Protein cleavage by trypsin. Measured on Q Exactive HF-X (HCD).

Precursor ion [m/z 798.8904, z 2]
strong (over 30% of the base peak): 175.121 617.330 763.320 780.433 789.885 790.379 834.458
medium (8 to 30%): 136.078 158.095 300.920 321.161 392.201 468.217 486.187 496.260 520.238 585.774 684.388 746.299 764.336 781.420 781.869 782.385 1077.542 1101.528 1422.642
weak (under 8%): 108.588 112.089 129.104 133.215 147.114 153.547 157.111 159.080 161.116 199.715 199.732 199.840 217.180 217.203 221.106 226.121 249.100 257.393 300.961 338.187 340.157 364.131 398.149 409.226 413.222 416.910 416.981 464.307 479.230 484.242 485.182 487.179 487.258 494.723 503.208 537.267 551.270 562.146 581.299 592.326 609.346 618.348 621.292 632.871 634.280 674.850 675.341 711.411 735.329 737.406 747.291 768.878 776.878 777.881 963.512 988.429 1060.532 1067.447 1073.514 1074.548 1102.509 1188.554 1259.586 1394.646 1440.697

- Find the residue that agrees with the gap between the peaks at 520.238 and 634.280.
  The distance between the peaks is 114.042, which fits the residue mass of asparagine (N), 114.043.

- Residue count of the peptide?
  13 residues long.

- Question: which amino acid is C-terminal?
  Arginine (R).

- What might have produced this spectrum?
  (-17.03)-QHDRNEPQLSAYR
P(correct): 0.99

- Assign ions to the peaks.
  immonium R-NH3 112.09
immonium Y 136.08
y1-H2O 157.11
y1-NH3 158.10
internal-SA 159.08
y1 175.12
a2 221.11
internal-PQ 226.12
b2 249.10
y2-NH3 321.16
y2 338.19
b3 364.13
y3-NH3 392.20
y3 409.23
y4-NH3 479.23
b8²⁺ 494.72
y4 496.26
b4-NH3 503.21
b4 520.24
b9²⁺ 551.27
b10-H2O²⁺ 585.77
y5-NH3 592.33
y5 609.35
y10²⁺ 617.33
b11-H2O²⁺ 621.29
b5 634.28
y11²⁺ 674.85
a6 735.33
y6 737.41
b6-NH3 746.30
b6 763.32
precursor-H2O²⁺ 789.89
precursor-NH3²⁺ 790.38
y7 834.46
y8 963.51
b8 988.43
y9-NH3 1060.53
y9 1077.54
b9 1101.53
b10 1188.55
b11 1259.59
b12 1422.64